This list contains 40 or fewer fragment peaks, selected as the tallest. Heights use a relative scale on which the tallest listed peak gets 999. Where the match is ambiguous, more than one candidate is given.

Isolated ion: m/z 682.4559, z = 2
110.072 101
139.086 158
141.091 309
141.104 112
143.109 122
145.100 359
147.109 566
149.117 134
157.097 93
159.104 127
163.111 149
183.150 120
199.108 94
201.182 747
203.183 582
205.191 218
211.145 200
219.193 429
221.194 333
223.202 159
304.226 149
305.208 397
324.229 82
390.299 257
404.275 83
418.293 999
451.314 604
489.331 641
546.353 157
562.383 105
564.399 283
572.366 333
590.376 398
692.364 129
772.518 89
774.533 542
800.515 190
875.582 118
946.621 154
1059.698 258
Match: [iTRAQ8plex]-LATPLLK[iTRAQ8plex]
ID confidence: highly likely
Next best: n/a
Formula: C50[13C]14H114N14[15N]2O15
Monoisotopic mass: 1362.9060 Da
Backbone bonds with an ion: 5 of 6
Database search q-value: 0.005
Order not fixed by the main ion series: P4-L5
What each peak is: b1 418.293, b2 489.331, y1 451.314, y4 774.533, b3 590.376, tag ion 305.208, b3-18 572.366, y2 564.399, a1 390.299, PL internal 211.145, b5 800.515, y6 946.621, PL-28 internal 183.150, y5 875.582, a3 562.383, TP internal 199.108, a5 772.518, PLL internal 324.229

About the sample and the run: The sample was obtained from Capra hircus. Conditions of this sample: strain: Anhui white goat; material: ovary; itraq mix: prepubertal and pubertal ovaries. Digested with trypsin. Acquired on Q Exactive HF.